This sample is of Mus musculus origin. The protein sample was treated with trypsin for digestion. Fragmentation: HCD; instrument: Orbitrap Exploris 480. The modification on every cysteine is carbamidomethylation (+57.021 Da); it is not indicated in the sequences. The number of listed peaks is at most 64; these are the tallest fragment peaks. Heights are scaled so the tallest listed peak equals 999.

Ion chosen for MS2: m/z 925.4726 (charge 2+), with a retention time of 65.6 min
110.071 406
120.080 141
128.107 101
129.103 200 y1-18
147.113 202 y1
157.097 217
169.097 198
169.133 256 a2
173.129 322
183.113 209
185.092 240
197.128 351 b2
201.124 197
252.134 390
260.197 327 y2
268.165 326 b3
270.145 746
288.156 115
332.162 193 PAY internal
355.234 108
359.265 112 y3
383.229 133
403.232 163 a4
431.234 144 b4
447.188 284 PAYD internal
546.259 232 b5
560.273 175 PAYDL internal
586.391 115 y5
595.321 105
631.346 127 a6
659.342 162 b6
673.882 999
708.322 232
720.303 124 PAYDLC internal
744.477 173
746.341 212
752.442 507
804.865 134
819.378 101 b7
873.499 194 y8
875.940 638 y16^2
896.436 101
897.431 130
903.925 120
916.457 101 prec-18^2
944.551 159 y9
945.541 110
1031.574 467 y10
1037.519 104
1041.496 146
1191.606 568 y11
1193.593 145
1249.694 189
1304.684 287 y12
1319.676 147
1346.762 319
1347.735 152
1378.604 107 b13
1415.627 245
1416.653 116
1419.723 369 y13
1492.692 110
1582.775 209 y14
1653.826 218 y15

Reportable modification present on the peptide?
None to report.

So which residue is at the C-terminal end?
K = lysine.

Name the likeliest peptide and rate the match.
VPAYDLCSAESANLVLK
Certainty: 99%

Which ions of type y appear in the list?
y1, y2, y3, y5, y8, y9, y10, y11, y12, y13, y14, y15 and y16.

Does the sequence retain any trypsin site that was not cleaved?
Zero.